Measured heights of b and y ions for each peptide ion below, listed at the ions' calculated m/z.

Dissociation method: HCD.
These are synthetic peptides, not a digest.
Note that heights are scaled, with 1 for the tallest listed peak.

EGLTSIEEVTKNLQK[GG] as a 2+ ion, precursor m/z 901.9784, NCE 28
187.071 0.08 b2 | 261.156 1.00 y1 | 300.155 0.11 b3 | 389.214 0.29 y2 | 401.203 0.13 b4
488.235 0.11 b5 | 502.298 0.15 y3 | 537.301 0.03 y8^2+ | 594.311 0.02 b11^2+ | 601.319 0.08 b6
616.341 0.15 y4 | 658.364 0.03 y10^2+ | 701.880 0.02 y11^2+ | 730.362 0.07 b7 | 744.436 0.25 y5
752.404 0.14 y12^2+ | 771.904 0.03 b14^2+ | 808.946 0.04 y13^2+ | 837.457 0.03 y14^2+ | 845.484 0.71 y6
859.404 0.11 b8 | 944.552 0.30 y7 | 958.473 0.10 b9 | 1059.520 0.09 b10 | 1073.595 0.39 y8
1187.615 0.05 b11 | 1202.638 0.75 y9 | 1301.658 0.10 b12 | 1315.722 0.24 y10 | 1402.754 0.27 y11
1414.742 0.22 b13 | 1503.801 0.07 y12 | 1542.801 0.27 b14

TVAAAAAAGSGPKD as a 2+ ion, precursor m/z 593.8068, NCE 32
134.045 0.11 y1 | 201.123 0.11 b2 | 272.160 0.26 b3 | 343.198 0.21 b4 | 359.193 0.08 y3
414.235 0.09 b5 | 416.214 0.19 y4 | 485.272 0.07 b6 | 503.246 0.12 y5 | 560.267 0.29 y6
631.305 0.41 y7 | 684.367 0.05 b9 | 702.342 0.54 y8 | 773.379 0.87 y9 | 844.416 1.00 y10
915.453 0.83 y11

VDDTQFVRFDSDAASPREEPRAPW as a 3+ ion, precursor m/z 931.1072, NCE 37
205.097 0.08 y1 | 215.103 0.08 b2 | 302.150 0.62 y2 | 330.130 0.15 b3 | 373.187 0.09 y3
431.177 0.08 b4 | 559.236 0.06 b5 | 569.294 0.12 y9^2+ | 612.810 0.06 y10^2+ | 626.341 0.78 y5
683.847 1.00 y12^2+ | 706.304 0.05 b6 | 741.360 0.13 y13^2+ | 755.383 0.09 y6 | 784.876 0.35 y14^2+
884.426 0.14 y7 | 915.924 0.11 y16^2+ | 954.448 0.05 b17^2+ | 1018.969 0.07 b18^2+ | 1083.490 0.24 b19^2+
1108.542 0.16 b9 | 1223.569 0.41 b10 | 1425.628 0.39 b12 | 1496.665 0.05 b13 | 1654.734 0.04 b15

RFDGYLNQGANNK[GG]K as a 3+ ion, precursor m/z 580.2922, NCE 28
147.113 0.18 y1 | 376.690 0.05 b6^2+ | 389.251 0.08 y2 | 419.204 0.06 b3 | 433.711 0.09 b7^2+
437.230 0.06 y7^2+ | 476.225 0.17 b4 | 494.252 0.07 y8^2+ | 497.741 0.07 b8^2+ | 503.294 0.12 y3
526.251 0.14 b9^2+ | 617.337 0.23 y4 | 639.289 1.00 b5 | 688.374 0.28 y5 | 745.395 0.71 y6
752.373 0.75 b6 | 866.416 0.44 b7 | 873.454 0.11 y7 | 987.497 0.07 y8